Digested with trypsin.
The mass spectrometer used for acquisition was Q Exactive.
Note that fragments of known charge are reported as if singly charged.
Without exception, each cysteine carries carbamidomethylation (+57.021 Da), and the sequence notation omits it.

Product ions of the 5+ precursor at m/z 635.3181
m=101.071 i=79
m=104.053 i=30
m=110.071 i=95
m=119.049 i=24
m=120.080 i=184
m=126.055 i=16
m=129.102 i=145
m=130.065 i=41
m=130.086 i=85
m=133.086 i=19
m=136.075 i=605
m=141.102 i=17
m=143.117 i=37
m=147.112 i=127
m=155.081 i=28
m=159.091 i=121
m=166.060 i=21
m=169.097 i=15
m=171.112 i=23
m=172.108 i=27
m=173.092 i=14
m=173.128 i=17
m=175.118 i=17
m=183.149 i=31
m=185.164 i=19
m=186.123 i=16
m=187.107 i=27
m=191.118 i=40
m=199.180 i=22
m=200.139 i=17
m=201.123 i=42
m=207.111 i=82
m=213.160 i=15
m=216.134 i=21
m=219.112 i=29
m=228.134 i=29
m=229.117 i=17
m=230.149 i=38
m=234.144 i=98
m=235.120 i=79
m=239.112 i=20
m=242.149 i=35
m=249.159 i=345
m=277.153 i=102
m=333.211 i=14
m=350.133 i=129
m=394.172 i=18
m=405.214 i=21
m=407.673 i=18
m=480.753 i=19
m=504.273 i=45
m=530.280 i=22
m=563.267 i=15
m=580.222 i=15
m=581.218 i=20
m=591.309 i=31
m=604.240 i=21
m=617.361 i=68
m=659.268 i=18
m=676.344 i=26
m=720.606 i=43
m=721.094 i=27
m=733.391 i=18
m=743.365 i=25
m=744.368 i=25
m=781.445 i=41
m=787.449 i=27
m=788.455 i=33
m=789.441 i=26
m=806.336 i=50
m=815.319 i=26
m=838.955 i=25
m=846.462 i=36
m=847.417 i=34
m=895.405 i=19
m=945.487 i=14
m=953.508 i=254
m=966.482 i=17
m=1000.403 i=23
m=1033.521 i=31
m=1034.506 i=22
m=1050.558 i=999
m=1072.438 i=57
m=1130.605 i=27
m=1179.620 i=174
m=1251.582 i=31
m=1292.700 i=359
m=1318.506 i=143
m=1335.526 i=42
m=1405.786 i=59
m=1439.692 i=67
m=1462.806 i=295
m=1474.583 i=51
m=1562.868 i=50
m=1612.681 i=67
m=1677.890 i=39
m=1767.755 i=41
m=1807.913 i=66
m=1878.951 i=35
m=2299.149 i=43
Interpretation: YLQACTHPHWAMDVGLLGRPHDLGNVSK
Assignment confidence: 99%
Mass error: +1.5 ppm; Share of listed intensity explained: 51%; Observed mass: 3171.554 Da
Annotated peaks:
mz,ion
147.112,y1 +K
234.144,y2 +S
333.211,y3 +V
504.273,y5 +GN
617.361,y6 +L
966.482,y9 +PHD
1179.620,y11 +GR
1292.700,y12 +L
1405.786,y13 +L
1462.806,y14 +G
781.445,y15^2 +V
838.955,y16^2 +D
1807.913,y17 +M
1878.951,y18 +A
2299.149,y21 +PHW
277.153,b2 +YL
405.214,b3 +Q
806.336,b13^2
1767.755,b15 +VG
129.102,y1-18
130.086,y1-17
216.134,y2-18
1439.692,y26-18^2
249.159,a2
143.117,GL-28 internal
169.097,VS-18 internal
171.112,GL internal
187.107,VS internal
201.123,DL-28 internal
229.117,DL internal
239.112,TH internal
242.149,LQ internal
101.071,Q immonium
104.053,M immonium
110.071,H immonium
136.075,Y immonium
159.091,W immonium